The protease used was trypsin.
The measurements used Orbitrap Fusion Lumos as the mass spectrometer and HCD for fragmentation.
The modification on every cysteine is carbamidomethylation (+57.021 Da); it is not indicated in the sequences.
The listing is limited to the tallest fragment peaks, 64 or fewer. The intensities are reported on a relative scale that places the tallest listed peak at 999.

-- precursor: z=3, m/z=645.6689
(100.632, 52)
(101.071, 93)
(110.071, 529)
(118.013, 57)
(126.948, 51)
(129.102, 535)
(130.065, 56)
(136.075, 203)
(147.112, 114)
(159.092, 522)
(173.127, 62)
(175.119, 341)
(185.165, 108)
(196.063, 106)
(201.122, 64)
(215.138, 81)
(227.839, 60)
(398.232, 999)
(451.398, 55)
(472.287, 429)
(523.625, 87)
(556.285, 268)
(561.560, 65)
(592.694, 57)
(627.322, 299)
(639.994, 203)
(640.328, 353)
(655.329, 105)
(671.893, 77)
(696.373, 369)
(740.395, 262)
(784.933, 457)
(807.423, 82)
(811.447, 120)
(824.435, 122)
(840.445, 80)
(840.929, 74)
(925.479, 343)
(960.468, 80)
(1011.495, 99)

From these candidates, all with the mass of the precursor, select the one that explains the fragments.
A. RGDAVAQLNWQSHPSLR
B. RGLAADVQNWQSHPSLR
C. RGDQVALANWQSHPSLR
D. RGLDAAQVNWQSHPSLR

The answer is C. The b and y ion matches total 7 for A, 7 for B, 9 for C and 7 for D.

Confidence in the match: 99%
Fragment annotation:
175.119 y1 +R
472.287 y4 +PSL
696.373 y6 +SH
824.435 y7 +Q
556.285 b5
627.322 b6 +A
740.395 b7 +L
811.447 b8 +A
925.479 b9 +N
807.423 y7-17
655.329 b12-17^2
639.994 precursor-17^3
173.127 int(SL-28)
201.122 int(SL)
101.071 imm Q
110.071 imm H
159.092 imm W
640.328 precursor-17^3 isotope